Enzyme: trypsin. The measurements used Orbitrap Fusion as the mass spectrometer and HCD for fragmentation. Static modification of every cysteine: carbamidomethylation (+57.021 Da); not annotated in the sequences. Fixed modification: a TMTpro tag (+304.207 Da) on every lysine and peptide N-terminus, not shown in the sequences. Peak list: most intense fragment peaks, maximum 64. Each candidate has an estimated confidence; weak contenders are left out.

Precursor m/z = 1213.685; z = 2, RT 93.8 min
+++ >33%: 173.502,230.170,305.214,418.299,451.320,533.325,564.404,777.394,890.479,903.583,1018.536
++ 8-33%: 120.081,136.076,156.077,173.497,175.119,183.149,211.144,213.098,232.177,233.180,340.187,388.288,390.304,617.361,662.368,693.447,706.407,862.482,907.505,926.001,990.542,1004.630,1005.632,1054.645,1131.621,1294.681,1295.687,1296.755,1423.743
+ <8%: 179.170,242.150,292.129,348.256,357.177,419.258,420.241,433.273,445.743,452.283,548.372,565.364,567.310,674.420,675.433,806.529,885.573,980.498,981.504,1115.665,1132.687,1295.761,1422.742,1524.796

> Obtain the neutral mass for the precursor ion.
2425.355 Da, from (m/z − 1.00728) × 2.

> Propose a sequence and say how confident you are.
LDEDLQLYQTPLELK
Probability correct: 0.99

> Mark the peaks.
451.320: y1 +K | 564.404: y2 +L | 693.447: y3 +E | 806.529: y4 +L | 903.583: y5 +P | 1004.630: y6 +T | 1132.687: y7 +Q | 1295.761: y8 +Y | 418.299: b1 +L | 533.325: b2 +D | 662.368: b3 +E | 777.394: b4 +D | 890.479: b5 +L | 1018.536: b6 +Q | 1131.621: b7 +L | 1294.681: b8 +Y | 1422.742: b9 +Q | 675.433: y3-H2O | 885.573: y5-H2O | 1115.665: y7-NH3 | 390.304: a1 | 862.482: a5 | 990.542: a6 | 183.149: int PL-CO | 211.144: int PL | 242.150: int LQ | 292.129: int YQ | 340.187: int PLE | 357.177: int DLQ | 136.076: Y immonium | 305.214: tag ion | 1295.687: b8+i | 1423.743: b9+i

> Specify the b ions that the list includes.
b1, b2, b3, b4, b5, b6, b7, b8 and b9.

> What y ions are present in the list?
y1, y2, y3, y4, y5, y6, y7 and y8.

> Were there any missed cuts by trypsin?
It has none.